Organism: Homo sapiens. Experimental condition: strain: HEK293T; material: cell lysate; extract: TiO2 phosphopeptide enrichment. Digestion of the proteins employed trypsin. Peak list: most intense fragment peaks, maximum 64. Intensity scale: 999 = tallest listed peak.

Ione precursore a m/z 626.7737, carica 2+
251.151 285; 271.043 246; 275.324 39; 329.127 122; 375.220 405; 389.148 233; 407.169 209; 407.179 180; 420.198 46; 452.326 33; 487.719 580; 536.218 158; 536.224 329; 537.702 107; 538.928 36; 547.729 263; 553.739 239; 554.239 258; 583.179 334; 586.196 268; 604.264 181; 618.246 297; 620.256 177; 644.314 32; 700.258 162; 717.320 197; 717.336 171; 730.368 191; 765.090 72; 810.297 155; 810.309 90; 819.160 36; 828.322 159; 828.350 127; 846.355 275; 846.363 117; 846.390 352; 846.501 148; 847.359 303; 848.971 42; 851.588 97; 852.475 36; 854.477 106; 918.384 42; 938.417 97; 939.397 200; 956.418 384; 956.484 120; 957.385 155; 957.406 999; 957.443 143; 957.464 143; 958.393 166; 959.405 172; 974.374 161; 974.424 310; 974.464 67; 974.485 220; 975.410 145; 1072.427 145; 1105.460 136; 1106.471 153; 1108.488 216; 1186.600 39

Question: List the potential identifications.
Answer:
1. FMQEVY[+79.9663]LDK [confident, 99%]

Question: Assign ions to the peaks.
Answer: 375.220 y_3, 389.148 internal MQE, 407.179 b_3, 487.719 y_7^2+, 536.218 b_4, 618.246 y_4, 717.320 y_5, 828.350 y_6-H2O, 846.363 y_6, 956.418 y_7-H2O, 957.406 y_7-NH3, 974.374 b_7-NH3, 974.424 y_7, 1105.460 y_8, 1106.471 y_8 iso1

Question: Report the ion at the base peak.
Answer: m/z 957.406 = y_7-NH3; the last 7 residues (QEVYLDK), charge 1+ after loss of ammonia.

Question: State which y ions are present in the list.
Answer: y3, y4, y5, y6, y7 and y8.

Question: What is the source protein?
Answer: Guanine nucleotide-binding protein-like 3-like protein (GNL3L, Q9NVN8), residues 289 to 297.

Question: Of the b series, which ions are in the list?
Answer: b3 and b4.